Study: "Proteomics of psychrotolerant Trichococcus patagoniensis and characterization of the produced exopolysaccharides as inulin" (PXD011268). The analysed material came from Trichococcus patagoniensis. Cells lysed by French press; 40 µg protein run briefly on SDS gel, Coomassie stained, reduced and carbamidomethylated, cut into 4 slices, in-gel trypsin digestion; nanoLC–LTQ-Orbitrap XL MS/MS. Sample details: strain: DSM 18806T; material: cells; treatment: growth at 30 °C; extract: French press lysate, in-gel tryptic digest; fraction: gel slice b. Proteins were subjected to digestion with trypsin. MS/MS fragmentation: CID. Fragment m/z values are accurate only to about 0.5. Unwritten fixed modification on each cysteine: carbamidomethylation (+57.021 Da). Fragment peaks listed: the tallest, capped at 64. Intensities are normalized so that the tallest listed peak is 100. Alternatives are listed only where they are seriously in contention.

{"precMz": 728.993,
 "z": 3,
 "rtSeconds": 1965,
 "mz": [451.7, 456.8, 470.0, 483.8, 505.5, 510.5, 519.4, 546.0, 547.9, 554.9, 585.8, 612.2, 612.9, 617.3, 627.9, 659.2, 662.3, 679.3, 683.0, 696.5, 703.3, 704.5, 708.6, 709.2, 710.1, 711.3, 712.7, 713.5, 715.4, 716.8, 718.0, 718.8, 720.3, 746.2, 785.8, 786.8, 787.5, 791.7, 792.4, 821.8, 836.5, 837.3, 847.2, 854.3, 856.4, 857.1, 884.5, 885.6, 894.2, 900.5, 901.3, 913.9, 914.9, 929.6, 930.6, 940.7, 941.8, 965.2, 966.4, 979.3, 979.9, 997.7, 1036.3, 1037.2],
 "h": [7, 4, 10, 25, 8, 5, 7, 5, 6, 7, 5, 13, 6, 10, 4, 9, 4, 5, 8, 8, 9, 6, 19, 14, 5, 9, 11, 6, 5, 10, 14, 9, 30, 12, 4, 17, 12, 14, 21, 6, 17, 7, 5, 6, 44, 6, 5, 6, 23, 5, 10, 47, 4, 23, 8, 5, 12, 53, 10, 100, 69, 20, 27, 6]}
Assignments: y11++ (617.3) | b12++ (627.9) | y12++ (683.0) | y15++ (856.4) | y16++ (913.9) | y17++ (979.3) | y18++ (1036.3)
Sequence: LNMDEFAMGGSTENSYYKK 90%
PTMs: none
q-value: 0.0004
Protein match: Glutamyl-tRNA(Gln) amidotransferase subunit A (gatA, A0A2T5IMB0)
Protein positions: 120-138